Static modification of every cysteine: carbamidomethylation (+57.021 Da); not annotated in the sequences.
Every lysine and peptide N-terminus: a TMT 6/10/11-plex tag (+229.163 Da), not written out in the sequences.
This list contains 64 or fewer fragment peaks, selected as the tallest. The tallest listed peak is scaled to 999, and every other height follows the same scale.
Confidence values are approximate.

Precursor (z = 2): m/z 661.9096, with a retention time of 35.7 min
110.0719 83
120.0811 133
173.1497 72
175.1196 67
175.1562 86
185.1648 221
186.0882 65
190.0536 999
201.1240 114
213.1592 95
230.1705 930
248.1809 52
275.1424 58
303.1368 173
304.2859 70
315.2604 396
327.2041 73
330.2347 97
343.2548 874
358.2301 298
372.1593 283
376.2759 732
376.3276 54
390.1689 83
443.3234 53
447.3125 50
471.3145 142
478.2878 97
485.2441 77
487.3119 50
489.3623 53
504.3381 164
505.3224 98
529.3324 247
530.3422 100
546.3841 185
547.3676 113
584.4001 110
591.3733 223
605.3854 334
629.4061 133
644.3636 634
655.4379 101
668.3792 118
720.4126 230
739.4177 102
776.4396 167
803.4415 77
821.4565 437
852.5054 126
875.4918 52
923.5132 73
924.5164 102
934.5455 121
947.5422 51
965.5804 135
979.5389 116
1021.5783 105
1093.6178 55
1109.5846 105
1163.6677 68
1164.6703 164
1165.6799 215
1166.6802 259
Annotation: {"376.2759": "y1", "505.3224": "y2", "668.3792": "y3", "739.4177": "y4", "852.5054": "y5", "965.5804": "y6", "358.2301": "b1", "471.3145": "b2", "584.4001": "b3", "655.4379": "b4", "947.5422": "b6", "487.3119": "y2-18", "330.2347": "a1", "443.3234": "a2", "230.1705": "intact tag"}
Proposed sequence: QLLAYEK - 99%
PTMs: only the fixed ones | Molecular formula: C56[13C]8H105N11[15N]2O16 | Precursor mass error: +2.7 ppm | Matched intensity: 26% | Bonds covered: 6 of 6 | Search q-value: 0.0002 | Protein: DCC-interacting protein 13-beta (Appl2, B4F779) | Species: Rattus norvegicus | Observed mass: 1321.805 Da | Order not fixed by the main ion series: none

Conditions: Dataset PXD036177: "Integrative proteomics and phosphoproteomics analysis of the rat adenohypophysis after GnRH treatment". organism=Rattus norvegicus. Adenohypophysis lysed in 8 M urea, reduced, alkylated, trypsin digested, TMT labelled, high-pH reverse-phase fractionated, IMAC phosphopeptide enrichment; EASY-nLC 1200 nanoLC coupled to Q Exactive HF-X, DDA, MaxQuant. Recorded for this sample: material: adenohypophysis; multiplexed conditions: negative control and GnRH (gonadorelin) treated. Peptides were produced with trypsin as the protease. Fragmentation | HCD.